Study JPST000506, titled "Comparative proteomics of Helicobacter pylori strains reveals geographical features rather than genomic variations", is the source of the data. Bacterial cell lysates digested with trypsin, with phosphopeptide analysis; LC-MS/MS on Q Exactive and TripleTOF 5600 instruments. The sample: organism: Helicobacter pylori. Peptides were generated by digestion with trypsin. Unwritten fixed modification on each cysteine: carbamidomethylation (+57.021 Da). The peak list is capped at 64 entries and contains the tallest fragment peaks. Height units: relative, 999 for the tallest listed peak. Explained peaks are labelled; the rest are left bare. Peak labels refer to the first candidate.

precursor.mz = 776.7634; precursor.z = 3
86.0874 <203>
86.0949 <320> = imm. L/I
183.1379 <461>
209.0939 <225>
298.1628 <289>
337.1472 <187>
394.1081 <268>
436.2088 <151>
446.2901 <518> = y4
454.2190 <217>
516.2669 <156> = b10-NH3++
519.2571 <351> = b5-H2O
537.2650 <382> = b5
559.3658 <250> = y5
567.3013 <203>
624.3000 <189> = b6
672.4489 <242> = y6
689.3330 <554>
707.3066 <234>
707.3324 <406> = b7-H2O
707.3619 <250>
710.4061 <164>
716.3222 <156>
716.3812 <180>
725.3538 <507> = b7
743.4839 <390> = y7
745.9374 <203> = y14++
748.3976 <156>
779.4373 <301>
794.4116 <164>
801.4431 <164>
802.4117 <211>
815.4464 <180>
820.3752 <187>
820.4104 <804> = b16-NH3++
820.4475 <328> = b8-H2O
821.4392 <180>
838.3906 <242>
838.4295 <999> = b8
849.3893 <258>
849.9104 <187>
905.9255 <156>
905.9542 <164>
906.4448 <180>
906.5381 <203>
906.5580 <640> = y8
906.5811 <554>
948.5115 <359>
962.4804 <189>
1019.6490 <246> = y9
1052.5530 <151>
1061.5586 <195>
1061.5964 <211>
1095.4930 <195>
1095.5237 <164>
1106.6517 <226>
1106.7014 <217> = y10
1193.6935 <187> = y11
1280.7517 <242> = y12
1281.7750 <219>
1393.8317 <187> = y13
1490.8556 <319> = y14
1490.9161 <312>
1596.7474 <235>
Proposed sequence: AHQSLSTIPLSSSLYAIISVLK
Match confidence: possible
Not ruled out: AHQSLSTIPISSSLYAIISVLK (possible)
Leucine and isoleucine cannot be told apart here.
Precursor neutral mass: 2327.268 Da